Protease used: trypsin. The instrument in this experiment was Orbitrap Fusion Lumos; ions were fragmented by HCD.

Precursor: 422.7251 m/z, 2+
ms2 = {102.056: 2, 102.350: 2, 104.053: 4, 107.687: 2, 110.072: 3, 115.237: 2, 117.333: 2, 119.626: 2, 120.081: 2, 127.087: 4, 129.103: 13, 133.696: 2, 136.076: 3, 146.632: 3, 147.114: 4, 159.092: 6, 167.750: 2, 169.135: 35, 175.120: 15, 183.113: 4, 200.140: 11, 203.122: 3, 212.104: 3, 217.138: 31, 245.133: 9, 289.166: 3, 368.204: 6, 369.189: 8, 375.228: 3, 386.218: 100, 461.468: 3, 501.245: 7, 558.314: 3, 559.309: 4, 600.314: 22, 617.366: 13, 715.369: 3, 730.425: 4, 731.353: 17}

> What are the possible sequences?
* IMVDPNR | 99%

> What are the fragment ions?
104.053: immonium M
175.120: y1
212.104: internal PN
217.138: a2
245.133: b2
289.166: y2
368.204: y3-H2O
369.189: y3-NH3
386.218: y3
501.245: y4
600.314: y5
731.353: y6

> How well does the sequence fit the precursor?
The deviation from the calculated m/z of 422.7209 is +9.9 ppm.

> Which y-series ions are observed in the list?
y1, y2, y3, y4, y5 and y6.